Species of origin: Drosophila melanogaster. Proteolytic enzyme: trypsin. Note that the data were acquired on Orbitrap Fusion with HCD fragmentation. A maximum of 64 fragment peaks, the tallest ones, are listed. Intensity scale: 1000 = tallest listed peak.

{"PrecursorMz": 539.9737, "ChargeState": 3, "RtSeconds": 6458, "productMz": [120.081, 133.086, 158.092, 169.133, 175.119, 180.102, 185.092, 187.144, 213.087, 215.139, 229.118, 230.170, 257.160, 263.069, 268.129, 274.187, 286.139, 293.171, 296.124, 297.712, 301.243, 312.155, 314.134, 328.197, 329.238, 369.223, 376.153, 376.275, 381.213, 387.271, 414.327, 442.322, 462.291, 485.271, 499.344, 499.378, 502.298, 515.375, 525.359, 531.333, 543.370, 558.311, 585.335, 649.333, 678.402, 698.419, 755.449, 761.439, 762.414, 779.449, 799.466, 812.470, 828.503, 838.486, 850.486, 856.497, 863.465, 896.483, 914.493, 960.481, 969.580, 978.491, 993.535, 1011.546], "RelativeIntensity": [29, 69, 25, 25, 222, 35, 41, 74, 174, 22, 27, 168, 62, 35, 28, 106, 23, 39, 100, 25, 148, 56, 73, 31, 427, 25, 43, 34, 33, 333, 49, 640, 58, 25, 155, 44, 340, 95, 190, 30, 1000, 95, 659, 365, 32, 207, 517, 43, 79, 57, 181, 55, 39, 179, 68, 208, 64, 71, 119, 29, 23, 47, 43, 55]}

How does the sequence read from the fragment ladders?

The precursor ion at m/z 539.9737 carries charge 3+, so its neutral mass is 1616.899 Da.

From the C-terminus, the y series, with water plus one proton (19.018) as its origin:
y1 175.119: +156.101 = R
y2 274.187: +99.068 = V
y3 387.271: +113.084 = L/I
y4 502.298: +115.027 = D
y5 649.333: +147.035 = M(+15.99)
y6 762.414: +113.081 = L/I
y7 863.465: +101.051 = T
y8 978.491: +115.026 = D
The last y ion falls 639.42 short of MH+, which corresponds to a stretch that the mass alone does not identify

b series, read from the N-terminus, starting from a proton (1.007):
b1 329.238: +328.231 = V with the terminal +229.16
b2 442.322: +113.084 = L/I
b3 543.370: +101.048 = T
b5 755.449: +212.079 = possibly D + P (order not shown)
b6 856.497: +101.048 = T
b7 969.580: +113.083 = L/I

Across the two ladders, b 543.370 to the complement of y 978.491: 97.05 = P

Answer: the peptide is (tmt)-VLTPDTLM(ox)DLVR, with calculated mass 1616.901 Da. These steps cannot tell L from I.

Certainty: 99%
Matched peaks: 175.12 (y1), 274.19 (y2), 387.27 (y3), 502.30 (y4), 649.33 (y5), 762.41 (y6), 863.47 (y7), 978.49 (y8), 329.24 (b1), 442.32 (b2), 543.37 (b3), 755.45 (b5), 856.50 (b6), 969.58 (b7), 158.09 (y1-NH3), 257.16 (y2-NH3), 485.27 (y4-NH3), 585.34 (y5-CH4SO), 698.42 (y6-CH4SO), 799.47 (y7-CH4SO), 914.49 (y8-CH4SO), 960.48 (y8-H2O), 1011.55 (y9-CH4SO), 525.36 (b3-H2O), 838.49 (b6-H2O), 301.24 (a1), 414.33 (a2), 515.38 (a3), 828.50 (a6), 185.09 (PD-CO internal), 187.14 (LT-CO internal), 213.09 (PD internal), 215.14 (LT internal), 229.12 (DL internal), 263.07 (M(ox)D internal), 296.12 (TPD-H2O internal), 314.13 (TPD internal), 376.15 (LM(ox)D internal), 230.17 (whole tag)